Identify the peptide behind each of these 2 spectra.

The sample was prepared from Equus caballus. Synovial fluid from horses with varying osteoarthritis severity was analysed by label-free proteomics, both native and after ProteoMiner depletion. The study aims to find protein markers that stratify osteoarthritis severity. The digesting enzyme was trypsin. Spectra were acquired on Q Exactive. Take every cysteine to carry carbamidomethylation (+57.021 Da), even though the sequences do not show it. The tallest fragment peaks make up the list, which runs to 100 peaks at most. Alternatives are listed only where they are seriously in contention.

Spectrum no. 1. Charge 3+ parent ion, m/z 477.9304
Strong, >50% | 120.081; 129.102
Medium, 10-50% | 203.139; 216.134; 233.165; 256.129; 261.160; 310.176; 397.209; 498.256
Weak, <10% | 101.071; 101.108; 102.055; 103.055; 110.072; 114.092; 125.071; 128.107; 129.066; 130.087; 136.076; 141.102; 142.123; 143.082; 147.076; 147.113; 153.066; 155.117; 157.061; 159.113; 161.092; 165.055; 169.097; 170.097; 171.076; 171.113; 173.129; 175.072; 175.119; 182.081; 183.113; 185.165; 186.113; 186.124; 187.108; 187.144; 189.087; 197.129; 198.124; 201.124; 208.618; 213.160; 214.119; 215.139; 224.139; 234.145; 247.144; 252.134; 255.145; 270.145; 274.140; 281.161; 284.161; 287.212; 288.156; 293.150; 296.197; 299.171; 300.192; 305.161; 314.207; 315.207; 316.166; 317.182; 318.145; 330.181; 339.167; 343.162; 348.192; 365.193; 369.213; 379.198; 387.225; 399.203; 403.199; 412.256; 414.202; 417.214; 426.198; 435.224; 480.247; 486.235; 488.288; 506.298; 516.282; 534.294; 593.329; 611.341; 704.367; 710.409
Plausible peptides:
* FLSSVSTVLTSKY 99%
Chemical formula: C66H106N14O21; Calculated mass: 1430.7657 Da; Error: +2.6 ppm
Labelled peaks:
mz,ion
182.081,y1
310.176,y2
397.209,y3
498.256,y4
611.341,y5
710.409,y6
261.160,b2
348.192,b3
435.224,b4
534.294,b5
293.150,y2-NH3
147.076,y2-NH3++
379.198,y3-H2O
480.247,y4-H2O
593.329,y5-H2O
330.181,b3-H2O
417.214,b4-H2O
516.282,b5-H2O
704.367,b7-H2O
233.165,a2
506.298,a5
256.129,int(SSV-H2O)
270.145,int(LSS-H2O)
274.140,int(SSV)
288.156,int(LSS)
296.197,int(TVL-H2O)
299.171,int(TSK-H2O)
314.207,int(TVL)
317.182,int(TSK)
387.225,int(LSSV)
101.108,immonium K
120.081,immonium F
136.076,immonium Y

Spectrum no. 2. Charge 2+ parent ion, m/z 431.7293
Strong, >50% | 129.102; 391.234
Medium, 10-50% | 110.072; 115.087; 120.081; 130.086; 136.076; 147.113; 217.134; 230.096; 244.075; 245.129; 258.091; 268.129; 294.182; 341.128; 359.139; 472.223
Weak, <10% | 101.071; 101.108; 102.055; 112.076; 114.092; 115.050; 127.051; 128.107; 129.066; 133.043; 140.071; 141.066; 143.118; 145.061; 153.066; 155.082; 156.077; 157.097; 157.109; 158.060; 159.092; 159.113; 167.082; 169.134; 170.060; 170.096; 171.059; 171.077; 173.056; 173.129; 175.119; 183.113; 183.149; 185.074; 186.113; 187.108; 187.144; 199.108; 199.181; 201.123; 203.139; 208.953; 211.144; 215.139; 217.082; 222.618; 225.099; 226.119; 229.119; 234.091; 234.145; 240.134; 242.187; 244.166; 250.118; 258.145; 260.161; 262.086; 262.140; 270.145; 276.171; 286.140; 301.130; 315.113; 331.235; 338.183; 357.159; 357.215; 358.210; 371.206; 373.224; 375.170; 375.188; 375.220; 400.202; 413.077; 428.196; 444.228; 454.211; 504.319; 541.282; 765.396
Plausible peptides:
* PCTIPFK 99%
Chemical formula: C40H63N9O10S; Calculated mass: 861.4419 Da; Error: +2.5 ppm; Source protein: C-type mannose receptor 2 (MRC2, F6SEM5); Species: Equus caballus
Labelled peaks:
mz,ion
147.113,y1
294.182,y2
391.234,y3
504.319,y4
765.396,y6
258.091,b2
359.139,b3
472.223,b4
129.102,y1-H2O
130.086,y1-NH3
276.171,y2-H2O
373.224,y3-H2O
341.128,b3-H2O
454.211,b4-H2O
230.096,a2
444.228,a4
357.159,int(CTI-H2O)
358.210,int(IPF)
375.170,int(CTI)
101.108,immonium K
120.081,immonium F
133.043,immonium C(cam)